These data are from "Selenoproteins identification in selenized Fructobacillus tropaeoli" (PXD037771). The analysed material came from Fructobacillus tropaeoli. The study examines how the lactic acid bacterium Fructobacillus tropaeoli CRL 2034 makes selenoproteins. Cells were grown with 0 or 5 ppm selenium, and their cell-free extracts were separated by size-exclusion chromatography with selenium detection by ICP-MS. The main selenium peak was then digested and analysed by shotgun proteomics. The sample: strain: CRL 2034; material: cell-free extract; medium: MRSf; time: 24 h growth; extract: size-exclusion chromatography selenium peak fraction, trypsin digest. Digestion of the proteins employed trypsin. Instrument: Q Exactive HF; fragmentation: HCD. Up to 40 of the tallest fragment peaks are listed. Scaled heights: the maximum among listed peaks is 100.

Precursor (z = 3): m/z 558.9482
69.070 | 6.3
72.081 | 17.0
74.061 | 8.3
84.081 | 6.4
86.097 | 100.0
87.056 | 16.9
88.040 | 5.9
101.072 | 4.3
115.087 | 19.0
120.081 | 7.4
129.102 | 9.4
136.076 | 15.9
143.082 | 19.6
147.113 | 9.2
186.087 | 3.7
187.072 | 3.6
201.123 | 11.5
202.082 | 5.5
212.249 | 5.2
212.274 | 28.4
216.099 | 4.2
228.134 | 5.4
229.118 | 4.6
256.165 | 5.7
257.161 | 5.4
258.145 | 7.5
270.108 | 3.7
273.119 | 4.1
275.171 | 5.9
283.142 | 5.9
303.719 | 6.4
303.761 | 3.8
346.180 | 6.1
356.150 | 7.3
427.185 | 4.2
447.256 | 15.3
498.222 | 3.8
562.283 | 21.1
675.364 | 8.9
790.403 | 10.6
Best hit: AAINSATNAADIDTAQK
Match confidence: 0.99
Modifications: none
Formula: C68H115N21O28
Calculated mass: 1673.8220 Da
Matched intensity: 70%
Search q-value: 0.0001
Observed mass: 1673.823 Da
Order not shown by the fragments: N4-D11, T14-A15
Matched peaks:
| m/z | ion |
|---|---|
| 74.061 | y1 2+ |
| 84.081 | imm. K-NH3 |
| 86.097 | imm. L/I |
| 87.056 | imm. N |
| 88.040 | imm. D |
| 101.072 | imm. Q |
| 115.087 | a2 |
| 129.102 | y1-H2O |
| 143.082 | b2 |
| 147.113 | y1 |
| 186.087 | internal NA |
| 187.072 | internal AD |
| 201.123 | internal DI-CO |
| 202.082 | internal NS |
| 216.099 | internal TN |
| 228.134 | internal IN |
| 229.118 | internal DI |
| 256.165 | b3 |
| 257.161 | y2-H2O |
| 258.145 | y2-NH3 |
| 273.119 | internal NSA |
| 275.171 | y2 |
| 447.256 | y4 |
| 562.283 | y5 |
| 675.364 | y6 |